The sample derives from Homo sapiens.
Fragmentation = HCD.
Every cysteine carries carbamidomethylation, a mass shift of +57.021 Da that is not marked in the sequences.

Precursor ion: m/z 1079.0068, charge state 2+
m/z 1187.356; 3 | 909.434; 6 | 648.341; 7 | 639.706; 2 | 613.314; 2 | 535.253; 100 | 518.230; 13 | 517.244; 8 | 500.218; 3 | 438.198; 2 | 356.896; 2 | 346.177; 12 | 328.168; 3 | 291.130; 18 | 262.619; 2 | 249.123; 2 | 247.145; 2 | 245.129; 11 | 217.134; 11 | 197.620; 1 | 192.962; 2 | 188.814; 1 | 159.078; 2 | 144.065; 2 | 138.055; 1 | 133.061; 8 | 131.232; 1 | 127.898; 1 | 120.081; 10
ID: FVESDADEELLFNIPFTGN, good, 90%
Modified residues: none | Chemical formula: C98H141N21O34 | Monoisotopic mass: 2155.9950 Da | Error: +1.9 ppm | Backbone bonds with an ion: 6 of 18 | From protein: PITH domain-containing protein 1 (PITHD1, Q9GZP4) | Protein's organism: Homo sapiens | Order not fixed by the main ion series: F1-V2, E3-N13, T17-G18
Peak annotations:
m/z 1187.356; 3 unknown | 909.434; 6 unknown | 648.341; 7 y6 | 639.706; 2 unknown | 613.314; 2 unknown | 535.253; 100 y5 | 518.230; 13 y5-NH3 | 517.244; 8 y5-H2O | 500.218; 3 unknown | 438.198; 2 y4 | 356.896; 2 unknown | 346.177; 12 internal PFT | 328.168; 3 internal PFT-H2O | 291.130; 18 y3 | 262.619; 2 unknown | 249.123; 2 internal FT | 247.145; 2 b2 | 245.129; 11 internal PF | 217.134; 11 internal PF-CO | 197.620; 1 unknown | 192.962; 2 unknown | 188.814; 1 unknown | 159.078; 2 internal TG | 144.065; 2 unknown | 138.055; 1 unknown | 133.061; 8 y1 | 131.232; 1 unknown | 127.898; 1 unknown | 120.081; 10 F immonium